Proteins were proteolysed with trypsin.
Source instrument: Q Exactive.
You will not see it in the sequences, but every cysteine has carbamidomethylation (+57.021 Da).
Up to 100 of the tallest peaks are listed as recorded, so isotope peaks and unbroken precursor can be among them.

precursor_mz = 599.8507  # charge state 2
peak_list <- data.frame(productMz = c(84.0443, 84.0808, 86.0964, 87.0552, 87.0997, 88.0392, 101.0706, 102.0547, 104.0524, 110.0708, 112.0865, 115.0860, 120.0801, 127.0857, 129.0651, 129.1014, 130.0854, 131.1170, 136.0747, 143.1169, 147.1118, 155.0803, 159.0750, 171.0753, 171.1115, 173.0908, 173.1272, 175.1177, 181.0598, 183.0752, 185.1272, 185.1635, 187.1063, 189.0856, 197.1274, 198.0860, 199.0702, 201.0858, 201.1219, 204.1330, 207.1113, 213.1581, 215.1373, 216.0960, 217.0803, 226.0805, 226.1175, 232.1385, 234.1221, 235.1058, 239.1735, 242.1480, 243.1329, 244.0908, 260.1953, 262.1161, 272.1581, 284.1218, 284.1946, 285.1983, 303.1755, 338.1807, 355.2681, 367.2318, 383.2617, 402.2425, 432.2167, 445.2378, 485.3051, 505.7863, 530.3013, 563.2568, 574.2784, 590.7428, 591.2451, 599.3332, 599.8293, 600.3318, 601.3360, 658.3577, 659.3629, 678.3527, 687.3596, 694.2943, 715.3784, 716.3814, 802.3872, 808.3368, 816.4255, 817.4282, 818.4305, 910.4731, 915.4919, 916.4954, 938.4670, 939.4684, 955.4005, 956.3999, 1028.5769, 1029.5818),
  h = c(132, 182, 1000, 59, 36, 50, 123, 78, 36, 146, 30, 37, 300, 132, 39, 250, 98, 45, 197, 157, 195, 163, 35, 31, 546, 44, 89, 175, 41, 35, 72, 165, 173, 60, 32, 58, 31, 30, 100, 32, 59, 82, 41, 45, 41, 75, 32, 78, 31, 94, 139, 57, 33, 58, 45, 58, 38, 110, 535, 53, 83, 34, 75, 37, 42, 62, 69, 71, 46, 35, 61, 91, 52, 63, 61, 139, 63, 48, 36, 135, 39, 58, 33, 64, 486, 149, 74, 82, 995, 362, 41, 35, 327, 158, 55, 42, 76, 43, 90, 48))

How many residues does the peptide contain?
Residues: 13.

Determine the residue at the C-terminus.
R = arginine.

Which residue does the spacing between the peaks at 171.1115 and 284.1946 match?
The gap equals 113.0831 and corresponds to leucine or isoleucine (L/I), which has a residue mass of 113.0841.

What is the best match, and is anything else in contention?
VALVTGGAQGIGR, probability 99%

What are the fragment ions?
84.04 is Imm-Q-NH3, 86.10 is Imm-L/I, 87.10 is Imm-L/I+i, 101.07 is Imm-Q, 112.09 is Imm-R-NH3, 129.07 is internal GA, 143.12 is a2, 159.08 is internal TG, 171.11 is b2, 173.13 is internal VT-CO, 175.12 is y1, 185.13 is internal AL, 185.16 is internal LV-CO, 198.09 is internal TGG-H2O, 201.12 is internal VT, 213.16 is internal LV, 216.10 is internal TGG, 232.14 is y2, 284.19 is b3, 285.20 is b3+i, 355.27 is a4, 383.26 is b4, 402.24 is y4, 505.79 is y11-H2O^2, 530.30 is y5, 658.36 is y7, 659.36 is y7+i, 715.38 is y8, 716.38 is y8+i, 816.43 is y9, 817.43 is y9+i, 818.43 is y9+2i, 915.49 is y10, 916.50 is y10+i, 1028.58 is y11, 1029.58 is y11+i

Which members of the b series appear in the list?
b2, b3 and b4.